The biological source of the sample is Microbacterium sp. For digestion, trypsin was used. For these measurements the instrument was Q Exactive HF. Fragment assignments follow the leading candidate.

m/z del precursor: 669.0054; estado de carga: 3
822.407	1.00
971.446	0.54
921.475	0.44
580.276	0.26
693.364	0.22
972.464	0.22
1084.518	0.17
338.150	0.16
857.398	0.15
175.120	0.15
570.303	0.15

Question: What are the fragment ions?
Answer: 822.407 is y6; 971.446 is b9; 921.475 is y7; 580.276 is y4; 693.364 is y5; 338.150 is y2; 857.398 is b8; 175.120 is y1; 570.303 is b5

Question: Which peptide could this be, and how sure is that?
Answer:
  RQDGLTGENLVELLEM(diox)R | 0.90

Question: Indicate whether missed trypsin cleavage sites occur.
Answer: Cleavage did not occur after R1; the total is 1.

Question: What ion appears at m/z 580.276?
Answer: Identity of m/z 580.276: y4 - the last 4 residues (LEMR), charge 1+.

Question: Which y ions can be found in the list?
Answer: y1, y2, y4, y5, y6 and y7.